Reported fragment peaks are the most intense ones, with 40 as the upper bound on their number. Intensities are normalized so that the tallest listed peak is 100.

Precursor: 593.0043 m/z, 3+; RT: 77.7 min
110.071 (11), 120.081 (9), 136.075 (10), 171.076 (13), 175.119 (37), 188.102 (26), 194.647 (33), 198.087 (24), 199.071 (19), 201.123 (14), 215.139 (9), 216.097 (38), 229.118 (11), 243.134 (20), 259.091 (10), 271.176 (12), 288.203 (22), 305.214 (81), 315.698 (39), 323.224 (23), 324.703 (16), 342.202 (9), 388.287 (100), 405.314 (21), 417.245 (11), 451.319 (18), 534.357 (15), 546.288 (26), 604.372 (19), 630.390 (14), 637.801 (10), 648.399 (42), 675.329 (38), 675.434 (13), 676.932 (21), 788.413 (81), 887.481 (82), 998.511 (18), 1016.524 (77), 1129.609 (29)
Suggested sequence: NTK[+304.2071]IEVLEEELR (0.99)
Modifications: a TMTpro tag on K3; Formula: C71[13C]7H134N18[15N]2O26; Theoretical neutral mass: 1775.9954 Da; Precursor mass error: -2.4 ppm; Backbone bonds with an ion: 10 of 11; Observed mass: 1775.991 Da
Peak identities:
ion	m/z
y1	175.119
y2	288.203
y3	417.245
y4	546.288
y5	675.329
y6	788.413
y7	887.481
y8	1016.524
y9	1129.609
b2	216.097
b3	648.399
b3^2	324.703
y2-NH3	271.176
y8-H2O	998.511
b2-H2O	198.087
b2-NH3	199.071
b3-H2O	630.390
b3-H2O^2	315.698
a2	188.102
EV-CO internal	201.123
IE-CO internal	215.139
EV internal	229.118
IE internal	243.134
EE internal	259.091
IEV internal	342.202
TK[+304.2071] internal	534.357
K[+304.2071]IE internal	675.434
whole tag	305.214

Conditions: The material is from Homo sapiens. The sample was digested using trypsin. Instrument: Orbitrap Exploris 480 (fragmentation by HCD).